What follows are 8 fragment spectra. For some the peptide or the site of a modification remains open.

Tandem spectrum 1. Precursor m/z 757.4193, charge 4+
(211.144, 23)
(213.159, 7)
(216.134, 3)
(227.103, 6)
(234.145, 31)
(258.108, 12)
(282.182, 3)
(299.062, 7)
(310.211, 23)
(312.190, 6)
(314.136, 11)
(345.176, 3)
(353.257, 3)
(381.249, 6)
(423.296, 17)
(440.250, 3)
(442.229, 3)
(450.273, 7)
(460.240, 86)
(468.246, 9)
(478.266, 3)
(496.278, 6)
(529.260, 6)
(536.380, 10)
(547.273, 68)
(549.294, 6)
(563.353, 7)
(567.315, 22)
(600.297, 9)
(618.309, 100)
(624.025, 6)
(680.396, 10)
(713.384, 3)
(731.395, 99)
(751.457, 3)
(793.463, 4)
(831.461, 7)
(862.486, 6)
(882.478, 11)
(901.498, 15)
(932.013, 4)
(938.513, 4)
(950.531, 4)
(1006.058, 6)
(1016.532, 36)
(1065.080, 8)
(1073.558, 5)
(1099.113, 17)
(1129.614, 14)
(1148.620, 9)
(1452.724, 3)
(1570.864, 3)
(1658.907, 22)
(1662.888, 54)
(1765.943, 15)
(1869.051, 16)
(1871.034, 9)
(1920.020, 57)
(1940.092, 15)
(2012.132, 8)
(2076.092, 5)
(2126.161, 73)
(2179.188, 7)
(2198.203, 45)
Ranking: none found

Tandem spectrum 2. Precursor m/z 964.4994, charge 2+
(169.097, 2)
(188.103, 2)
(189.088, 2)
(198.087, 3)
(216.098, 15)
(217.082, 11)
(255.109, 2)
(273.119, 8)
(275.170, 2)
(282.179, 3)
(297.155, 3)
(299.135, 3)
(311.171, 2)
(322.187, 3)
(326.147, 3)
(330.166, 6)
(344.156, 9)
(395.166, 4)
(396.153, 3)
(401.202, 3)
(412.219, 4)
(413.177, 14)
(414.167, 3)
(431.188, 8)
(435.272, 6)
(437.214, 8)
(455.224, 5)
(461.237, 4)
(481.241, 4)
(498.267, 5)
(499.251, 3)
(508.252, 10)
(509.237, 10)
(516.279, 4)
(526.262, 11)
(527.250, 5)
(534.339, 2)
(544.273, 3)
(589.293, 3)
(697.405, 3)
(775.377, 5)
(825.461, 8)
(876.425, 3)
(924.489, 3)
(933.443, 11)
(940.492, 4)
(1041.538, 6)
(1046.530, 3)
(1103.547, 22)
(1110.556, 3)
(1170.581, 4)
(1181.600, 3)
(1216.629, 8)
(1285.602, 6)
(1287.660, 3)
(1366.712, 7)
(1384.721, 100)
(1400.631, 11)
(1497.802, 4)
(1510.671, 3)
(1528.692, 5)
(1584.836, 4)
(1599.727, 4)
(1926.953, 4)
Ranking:
1. NTGASIPAIGLGTWQGEAGK | 0.99
Chemical formula: C84H134N24O28; Matched intensity: 62%
Assigned peaks:
- y3, 275.17
- y5, 461.24
- y6, 589.29
- y7, 775.38
- y8, 876.43
- y9, 933.44
- y10, 1046.53
- y11, 1103.55
- y12, 1216.63
- y13, 1287.66
- y14, 1384.72
- y15, 1497.80
- y16, 1584.84
- b2, 216.10
- b3, 273.12
- b4, 344.16
- b5, 431.19
- b6, 544.27
- y14-H2O, 1366.71
- b2-H2O, 198.09
- b3-H2O, 255.11
- b4-H2O, 326.15
- b5-H2O, 413.18
- b6-H2O, 526.26
- b6-NH3, 527.25
- a2, 188.10
- a6, 516.28
- PA internal, 169.10
- IPA internal, 282.18

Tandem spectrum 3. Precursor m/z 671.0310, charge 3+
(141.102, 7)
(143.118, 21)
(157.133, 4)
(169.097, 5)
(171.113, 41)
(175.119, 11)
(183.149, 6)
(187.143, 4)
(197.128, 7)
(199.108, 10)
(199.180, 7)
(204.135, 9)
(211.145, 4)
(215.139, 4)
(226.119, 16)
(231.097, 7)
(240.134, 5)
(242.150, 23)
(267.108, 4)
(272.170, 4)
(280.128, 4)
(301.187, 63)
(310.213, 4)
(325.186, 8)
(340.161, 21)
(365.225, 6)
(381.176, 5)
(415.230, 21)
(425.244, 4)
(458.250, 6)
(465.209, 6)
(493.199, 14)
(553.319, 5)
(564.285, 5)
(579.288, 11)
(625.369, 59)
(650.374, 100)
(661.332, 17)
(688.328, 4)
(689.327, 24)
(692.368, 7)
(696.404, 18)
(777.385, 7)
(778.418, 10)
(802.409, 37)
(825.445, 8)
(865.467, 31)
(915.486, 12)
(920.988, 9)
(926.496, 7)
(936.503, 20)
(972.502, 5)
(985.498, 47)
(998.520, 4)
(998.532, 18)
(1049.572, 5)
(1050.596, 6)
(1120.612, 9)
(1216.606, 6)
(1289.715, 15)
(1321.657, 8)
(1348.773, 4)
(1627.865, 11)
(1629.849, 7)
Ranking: unknown

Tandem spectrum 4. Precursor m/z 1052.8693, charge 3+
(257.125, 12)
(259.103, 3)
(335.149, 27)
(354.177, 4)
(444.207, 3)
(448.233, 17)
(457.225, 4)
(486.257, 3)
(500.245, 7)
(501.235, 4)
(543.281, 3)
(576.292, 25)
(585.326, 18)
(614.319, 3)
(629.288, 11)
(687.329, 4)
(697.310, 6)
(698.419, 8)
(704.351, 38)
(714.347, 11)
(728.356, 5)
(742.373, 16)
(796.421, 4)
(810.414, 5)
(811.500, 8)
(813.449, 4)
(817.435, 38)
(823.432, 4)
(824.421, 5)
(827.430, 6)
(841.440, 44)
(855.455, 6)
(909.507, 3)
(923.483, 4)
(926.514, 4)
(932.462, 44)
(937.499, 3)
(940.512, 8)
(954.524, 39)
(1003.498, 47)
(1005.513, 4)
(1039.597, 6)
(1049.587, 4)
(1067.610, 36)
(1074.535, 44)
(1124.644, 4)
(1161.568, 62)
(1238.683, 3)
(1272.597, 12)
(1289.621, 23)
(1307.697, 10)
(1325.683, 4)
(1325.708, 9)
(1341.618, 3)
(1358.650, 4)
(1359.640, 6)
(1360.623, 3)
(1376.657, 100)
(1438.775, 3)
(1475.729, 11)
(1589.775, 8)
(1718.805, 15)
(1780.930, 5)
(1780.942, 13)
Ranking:
1. [Carbamidomethyl]-AQKDELVLLGNSLENVSQSAADIQQIC[Carbamidomethyl]R | 0.70
2. other | 0.30
Assigned peaks:
- y2, 335.15
- y3, 448.23
- y4, 576.29
- y5, 704.35
- y6, 817.44
- y7, 932.46
- y8, 1003.50
- y9, 1074.54
- y10, 1161.57
- y11, 1289.62
- y12, 1376.66
- y13, 1475.73
- y14, 1589.78
- y15, 1718.81
- b2, 257.13
- b4, 500.25
- b5, 629.29
- b6, 742.37
- b7, 841.44
- b8, 954.52
- b9, 1067.61
- b11, 1238.68
- b12, 1325.71
- b16, 1780.94
- y5-NH3, 687.33
- y11-NH3, 1272.60
- y12-H2O, 1358.65
- y12-NH3, 1359.64
- b7-H2O, 823.43
- b7-NH3, 824.42
- b8-NH3, 937.50
- b12-H2O, 1307.70
- a7, 813.45
- GNS internal, 259.10
- NSLE internal, 444.21
- KDEL internal, 486.26

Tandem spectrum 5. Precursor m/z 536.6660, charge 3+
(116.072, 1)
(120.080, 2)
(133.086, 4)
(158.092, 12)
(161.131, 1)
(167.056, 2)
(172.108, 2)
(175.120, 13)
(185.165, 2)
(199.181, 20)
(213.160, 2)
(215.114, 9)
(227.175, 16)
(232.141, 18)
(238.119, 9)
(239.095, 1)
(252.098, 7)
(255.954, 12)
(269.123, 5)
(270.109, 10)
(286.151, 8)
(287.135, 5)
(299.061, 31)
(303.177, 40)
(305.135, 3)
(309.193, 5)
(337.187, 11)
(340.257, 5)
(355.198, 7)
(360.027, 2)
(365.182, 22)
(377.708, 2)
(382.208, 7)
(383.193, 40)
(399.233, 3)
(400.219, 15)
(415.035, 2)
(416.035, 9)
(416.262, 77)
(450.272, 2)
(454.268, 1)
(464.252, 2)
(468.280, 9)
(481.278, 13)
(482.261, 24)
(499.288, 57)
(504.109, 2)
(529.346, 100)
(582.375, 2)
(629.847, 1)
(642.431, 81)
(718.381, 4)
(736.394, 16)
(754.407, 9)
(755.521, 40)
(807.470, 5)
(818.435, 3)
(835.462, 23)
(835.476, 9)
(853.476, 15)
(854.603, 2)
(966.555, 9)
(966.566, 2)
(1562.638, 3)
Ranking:
1. [Carbamidomethyl]-QTLVPGTVLILLAGR | 0.65
2. other | 0.35
Assigned peaks:
- y1, 175.12
- y2, 232.14
- y3, 303.18
- y4, 416.26
- y5, 529.35
- y6, 642.43
- y7, 755.52
- b2, 287.14
- b3, 400.22
- b4, 499.29
- b7, 754.41
- b8, 853.48
- b9, 966.57
- y2-NH3, 215.11
- y3-NH3, 286.15
- y4-NH3, 399.23
- b2-H2O, 269.12
- b2-NH3, 270.11
- b3-H2O, 382.21
- b3-NH3, 383.19
- b4-H2O, 481.28
- b4-NH3, 482.26
- b7-H2O, 736.39
- b8-H2O, 835.46
- a1, 158.09
- LV-CO internal, 185.17
- LI-CO internal, 199.18
- LV internal, 213.16
- LI internal, 227.18
- LIL internal, 340.26
- VPGT internal, 355.20
- PGTVL internal, 468.28

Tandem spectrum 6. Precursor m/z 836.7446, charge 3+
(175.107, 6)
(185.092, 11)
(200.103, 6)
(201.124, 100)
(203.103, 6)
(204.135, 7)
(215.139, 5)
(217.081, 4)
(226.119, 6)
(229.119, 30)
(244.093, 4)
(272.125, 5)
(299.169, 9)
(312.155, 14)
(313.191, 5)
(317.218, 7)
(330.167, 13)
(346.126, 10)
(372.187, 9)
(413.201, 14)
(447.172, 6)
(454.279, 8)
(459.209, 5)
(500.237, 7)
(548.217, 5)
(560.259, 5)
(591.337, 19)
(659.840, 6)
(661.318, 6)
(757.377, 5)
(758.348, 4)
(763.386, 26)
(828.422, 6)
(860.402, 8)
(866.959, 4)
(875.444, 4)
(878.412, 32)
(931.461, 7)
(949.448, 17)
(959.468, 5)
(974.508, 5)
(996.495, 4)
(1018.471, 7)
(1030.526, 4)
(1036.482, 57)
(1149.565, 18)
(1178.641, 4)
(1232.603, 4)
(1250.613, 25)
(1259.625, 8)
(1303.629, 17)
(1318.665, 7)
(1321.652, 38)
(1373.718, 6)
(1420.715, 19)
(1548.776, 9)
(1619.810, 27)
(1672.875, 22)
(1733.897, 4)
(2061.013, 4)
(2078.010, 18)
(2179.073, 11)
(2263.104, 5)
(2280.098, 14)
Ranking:
1. DITTSEEIAQVATISAN[Deamidated]GDHHIGK | 0.99
Chemical formula: C105H170N30O41; Matched intensity: 80%
Assigned peaks:
- y2, 204.14
- y3, 317.22
- y4, 454.28
- y5, 591.34
- y7, 763.39
- y8, 878.41
- y9, 949.45
- y10, 1036.48
- y11, 1149.57
- y12, 1250.61
- y13, 1321.65
- y14, 1420.72
- y15, 1548.78
- y16, 1619.81
- y17(2+), 866.96
- y20, 2078.01
- y21, 2179.07
- y22, 2280.10
- b2, 229.12
- b3, 330.17
- y8-H2O, 860.40
- y10-H2O, 1018.47
- y12-H2O, 1232.60
- y13-H2O, 1303.63
- y22-NH3, 2263.10
- b3-H2O, 312.16
- b4-H2O, 413.20
- b5-H2O, 500.24
- a2, 201.12
- TT-CO internal, 175.11
- TT-H2O internal, 185.09
- AQ internal, 200.10
- TT internal, 203.10
- IT internal, 215.14
- SE internal, 217.08
- AN[Deamidated]G internal, 244.09
- SEE internal, 346.13
- TSEE internal, 447.17
- SEEI internal, 459.21

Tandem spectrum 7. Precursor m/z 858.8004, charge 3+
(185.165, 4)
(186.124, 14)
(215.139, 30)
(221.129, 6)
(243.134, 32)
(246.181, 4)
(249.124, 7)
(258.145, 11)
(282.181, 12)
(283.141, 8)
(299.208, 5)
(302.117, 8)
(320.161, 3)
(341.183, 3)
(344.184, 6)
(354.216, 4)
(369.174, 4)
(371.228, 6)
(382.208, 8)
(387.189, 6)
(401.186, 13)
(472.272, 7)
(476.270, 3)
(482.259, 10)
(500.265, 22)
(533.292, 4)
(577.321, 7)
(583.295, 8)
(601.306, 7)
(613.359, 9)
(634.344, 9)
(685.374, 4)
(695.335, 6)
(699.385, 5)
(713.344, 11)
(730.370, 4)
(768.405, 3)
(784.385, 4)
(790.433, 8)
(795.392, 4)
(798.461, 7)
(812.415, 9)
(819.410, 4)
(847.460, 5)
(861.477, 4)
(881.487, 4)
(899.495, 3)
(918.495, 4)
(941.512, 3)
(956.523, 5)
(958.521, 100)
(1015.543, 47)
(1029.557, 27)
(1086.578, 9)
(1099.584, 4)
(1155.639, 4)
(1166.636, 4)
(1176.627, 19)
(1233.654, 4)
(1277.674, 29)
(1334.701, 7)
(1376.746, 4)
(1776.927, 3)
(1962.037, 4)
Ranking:
1. IETGVLK[Carbamidomethyl]PGM[Oxidation]VVTFAPANVTTEVK | 0.70
2. other | 0.30
Assigned peaks:
- y2, 246.18
- y4, 476.27
- y5, 577.32
- y7, 790.43
- y8, 861.48
- y9, 958.52
- y10, 1029.56
- y11, 1176.63
- y12, 1277.67
- y13, 1376.75
- y17, 1776.93
- y18, 1962.04
- y22(2+), 1166.64
- b2, 243.13
- b3, 344.18
- b5, 500.27
- b6, 613.36
- b7, 798.46
- b10, 1099.58
- b5-H2O, 482.26
- a2, 215.14
- TF-CO internal, 221.13
- TF internal, 249.12
- TGV internal, 258.15
- PAN internal, 283.14
- LK[Carbamidomethyl] internal, 299.21
- PGM[Oxidation] internal, 302.12
- TFA internal, 320.16
- TGVL internal, 371.23
- PANV internal, 382.21
- ETGV internal, 387.19
- PGM[Oxidation]V internal, 401.19
- PGM[Oxidation]VVT internal, 601.31

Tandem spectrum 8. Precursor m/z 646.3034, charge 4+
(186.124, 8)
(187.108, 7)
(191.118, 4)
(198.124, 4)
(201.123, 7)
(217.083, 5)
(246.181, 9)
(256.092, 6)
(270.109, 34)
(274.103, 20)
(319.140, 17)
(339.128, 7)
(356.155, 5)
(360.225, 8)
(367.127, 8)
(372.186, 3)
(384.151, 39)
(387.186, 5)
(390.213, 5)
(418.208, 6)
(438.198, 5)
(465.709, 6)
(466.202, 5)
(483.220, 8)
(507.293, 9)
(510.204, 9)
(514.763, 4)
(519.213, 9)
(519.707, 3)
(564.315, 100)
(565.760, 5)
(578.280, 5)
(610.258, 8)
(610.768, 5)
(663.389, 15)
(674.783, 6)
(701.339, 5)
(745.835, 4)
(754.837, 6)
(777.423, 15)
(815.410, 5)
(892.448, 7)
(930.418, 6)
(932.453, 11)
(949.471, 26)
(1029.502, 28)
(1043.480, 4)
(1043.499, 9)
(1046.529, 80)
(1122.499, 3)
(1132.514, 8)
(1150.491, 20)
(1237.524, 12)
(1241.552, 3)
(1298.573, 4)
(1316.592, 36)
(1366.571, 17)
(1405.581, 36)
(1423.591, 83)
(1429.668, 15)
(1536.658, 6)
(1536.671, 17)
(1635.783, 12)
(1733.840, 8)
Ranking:
1. [Carbamyl]-SVEM[Oxidation]HHEQLSEGLPGDNVGFNVK | 0.75
2. other | 0.25
Assigned peaks:
- y2, 246.18
- y3, 360.23
- y4, 507.29
- y5, 564.32
- y6, 663.39
- y7, 777.42
- y8, 892.45
- y9, 949.47
- y10, 1046.53
- b8(2+), 519.21
- b9, 1150.49
- b10, 1237.52
- b11, 1366.57
- b12, 1423.59
- b13, 1536.67
- y9-NH3, 932.45
- y10-NH3, 1029.50
- y10-H2O(2+), 514.76
- b8-H2O(2+), 510.20
- b10-H2O(2+), 610.26
- b11-H2O(2+), 674.78
- b12-H2O, 1405.58
- a9, 1122.50
- LS internal, 201.12
- SE internal, 217.08
- SEG-H2O internal, 256.09
- PGD internal, 270.11
- SEG internal, 274.10
- GFN internal, 319.14
- PGDN internal, 384.15
- LSEG internal, 387.19
- NVGF internal, 418.21
- PGDNV internal, 483.22

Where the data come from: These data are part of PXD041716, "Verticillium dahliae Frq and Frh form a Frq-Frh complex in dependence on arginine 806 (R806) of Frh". Sample organism: Verticillium dahliae JR2. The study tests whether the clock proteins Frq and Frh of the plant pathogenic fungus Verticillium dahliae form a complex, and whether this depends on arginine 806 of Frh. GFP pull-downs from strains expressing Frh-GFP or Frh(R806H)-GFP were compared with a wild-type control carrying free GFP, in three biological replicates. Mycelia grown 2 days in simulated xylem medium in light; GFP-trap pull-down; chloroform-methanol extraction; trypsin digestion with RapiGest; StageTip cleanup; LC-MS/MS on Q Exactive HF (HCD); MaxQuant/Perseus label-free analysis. The protease used was trypsin. Instrument = Q Exactive HF. Charge deconvolution was applied to those fragments whose charge was readable.